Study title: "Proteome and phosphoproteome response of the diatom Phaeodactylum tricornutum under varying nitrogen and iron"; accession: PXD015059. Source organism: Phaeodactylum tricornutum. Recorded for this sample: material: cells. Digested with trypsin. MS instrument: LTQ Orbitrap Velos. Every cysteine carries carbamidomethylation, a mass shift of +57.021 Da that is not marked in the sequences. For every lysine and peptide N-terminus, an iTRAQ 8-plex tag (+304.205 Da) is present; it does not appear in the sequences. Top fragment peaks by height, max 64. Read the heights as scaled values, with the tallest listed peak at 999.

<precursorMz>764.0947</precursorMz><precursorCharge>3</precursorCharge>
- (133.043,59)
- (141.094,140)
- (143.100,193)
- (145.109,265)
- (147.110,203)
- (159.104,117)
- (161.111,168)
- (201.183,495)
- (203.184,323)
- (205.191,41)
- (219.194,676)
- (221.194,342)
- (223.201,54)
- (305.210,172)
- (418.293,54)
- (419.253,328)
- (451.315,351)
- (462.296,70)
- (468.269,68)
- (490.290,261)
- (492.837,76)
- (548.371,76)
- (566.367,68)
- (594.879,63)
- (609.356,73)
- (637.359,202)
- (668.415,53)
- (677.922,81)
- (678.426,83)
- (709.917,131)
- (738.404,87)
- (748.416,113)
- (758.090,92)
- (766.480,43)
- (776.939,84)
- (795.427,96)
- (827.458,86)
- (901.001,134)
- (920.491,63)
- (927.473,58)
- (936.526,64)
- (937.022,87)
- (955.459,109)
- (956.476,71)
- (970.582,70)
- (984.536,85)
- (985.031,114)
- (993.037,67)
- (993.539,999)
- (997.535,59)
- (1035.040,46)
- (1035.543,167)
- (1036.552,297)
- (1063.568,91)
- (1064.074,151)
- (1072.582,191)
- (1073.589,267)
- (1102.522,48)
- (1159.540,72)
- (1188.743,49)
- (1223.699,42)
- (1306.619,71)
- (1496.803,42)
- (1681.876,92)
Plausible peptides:
1. NAFTGCFGFTKK - 0.99
Monoisotopic mass: 2289.2708 Da | Intensity explained: 31% | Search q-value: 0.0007 | Taxon: Phaeodactylum tricornutum | Neutral mass: 2289.262 Da
Ion assignments:
  451.315 y1
  419.253 b1
  490.290 b2
  637.359 b3
  305.210 cleaved tag
  901.001 y10++
  955.459 b6
  795.427 b5
  758.090 precursor-H2O+++
  738.404 b4
  937.022 y11++ isotope
  827.458 y9++
  776.939 y8++
  492.837 y3++
  609.356 a3
  1159.540 b8
  1306.619 b9
  462.296 a2
  566.367 y4++
  936.526 y11++
  594.879 y5++
  920.491 b11++
  133.043 immonium C(cam)
  668.415 y6++
  1188.743 y5
  1102.522 b7